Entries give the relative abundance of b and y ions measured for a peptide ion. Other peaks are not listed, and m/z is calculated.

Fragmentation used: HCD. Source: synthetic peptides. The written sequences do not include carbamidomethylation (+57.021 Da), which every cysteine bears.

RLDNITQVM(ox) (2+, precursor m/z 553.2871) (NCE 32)
- mz[166.0532]=100 [y1]
- mz[265.1216]=55 [y2]
- mz[841.4526]=53 [b7]
- mz[612.3464]=26 [b5]
- mz[499.2623]=22 [b4]
- mz[940.5211]=19 [b8]
- mz[713.3940]=16 [b6]
- mz[385.2194]=11 [b3]
- mz[357.2007]=6 [b6^2+]
- mz[393.1802]=3 [y3]
- mz[494.2279]=3 [y4]
- mz[306.6768]=2 [b5^2+]
- mz[270.1924]=1 [b2]
- mz[421.2299]=1 [b7^2+]
- mz[470.7642]=1 [b8^2+]

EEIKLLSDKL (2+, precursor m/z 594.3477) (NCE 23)
- mz[465.3051]=100 [y8^2+]
- mz[528.8004]=100 [b9^2+]
- mz[259.0925]=92 [b2]
- mz[928.4986]=88 [b8]
- mz[462.2558]=70 [y4]
- mz[260.1969]=65 [y2]
- mz[816.5189]=61 [y7]
- mz[575.3399]=60 [y5]
- mz[688.4240]=59 [y6]
- mz[726.4396]=58 [b6]
- mz[929.6030]=46 [y8]
- mz[372.1765]=29 [b3]
- mz[529.8264]=26 [y9^2+]
- mz[613.3555]=24 [b5]
- mz[1056.5935]=23 [b9]
- mz[132.1019]=19 [y1]
- mz[375.2238]=19 [y3]
- mz[813.4716]=18 [b7]
- mz[408.7631]=15 [y7^2+]
- mz[500.2715]=10 [b4]

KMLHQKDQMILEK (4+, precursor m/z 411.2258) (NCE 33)
- mz[389.2395]=100 [y3]
- mz[147.1128]=94 [y1]
- mz[276.1554]=66 [y2]
- mz[502.3235]=39 [y4]
- mz[441.2367]=15 [b7^2+]
- mz[510.2857]=14 [b4]
- mz[505.2660]=13 [b8^2+]
- mz[570.7863]=12 [b9^2+]
- mz[255.6465]=8 [b4^2+]
- mz[638.3443]=8 [b5]
- mz[373.2268]=7 [b3]
- mz[423.8922]=6 [y10^3+]
- mz[633.3640]=6 [y5]
- mz[635.3347]=4 [y10^2+]
- mz[260.1427]=3 [b2]
- mz[319.6758]=3 [b5^2+]
- mz[627.3283]=3 [b10^2+]
- mz[256.1513]=2 [b6^3+]
- mz[294.4936]=2 [b7^3+]
- mz[383.7233]=2 [b6^2+]
- mz[461.5869]=2 [y11^3+]
- mz[502.7759]=2 [y8^2+]
- mz[876.4495]=2 [y7]
- mz[251.6654]=1 [y4^2+]
- mz[335.5197]=1 [y8^3+]
- mz[566.8052]=1 [y9^2+]
- mz[766.4393]=1 [b6]

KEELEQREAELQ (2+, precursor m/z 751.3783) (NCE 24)
- mz[678.3437]=100 [b11^2+]
- mz[621.8017]=53 [b10^2+]
- mz[873.4424]=10 [y7]
- mz[1244.6117]=10 [y10]
- mz[260.1605]=8 [y2]
- mz[629.3141]=8 [b5]
- mz[1002.4850]=8 [y8]
- mz[1373.6543]=8 [y11]
- mz[147.0764]=6 [y1]
- mz[387.1874]=6 [b3]
- mz[557.2804]=6 [b9^2+]
- mz[1242.5961]=6 [b10]
- mz[500.2715]=5 [b4]
- mz[745.3839]=5 [y6]
- mz[1115.5691]=5 [y9]
- mz[258.1448]=4 [b2]
- mz[1113.5535]=4 [b9]
- mz[1355.6802]=4 [b11]
- mz[913.4738]=3 [b7]
- mz[1042.5164]=3 [b8]
- mz[389.2031]=1 [y3]
- mz[757.3727]=1 [b6]

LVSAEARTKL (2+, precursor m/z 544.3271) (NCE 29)
- mz[875.4945]=100 [y8]
- mz[213.1598]=65 [b2]
- mz[438.2509]=57 [y8^2+]
- mz[487.7851]=30 [y9^2+]
- mz[588.3828]=12 [y5]
- mz[717.4254]=12 [y6]
- mz[788.4625]=11 [y7]
- mz[300.1918]=10 [b3]
- mz[478.7798]=7 [b9^2+]
- mz[974.5629]=4 [y9]
- mz[394.7349]=3 [y7^2+]
- mz[517.3456]=3 [y4]
- mz[260.1969]=2 [y2]
- mz[500.2715]=2 [b5]
- mz[727.4097]=2 [b7]
- mz[132.1019]=1 [y1]
- mz[359.2163]=1 [y6^2+]
- mz[361.2445]=1 [y3]
- mz[371.2289]=1 [b4]
- mz[828.4574]=1 [b8]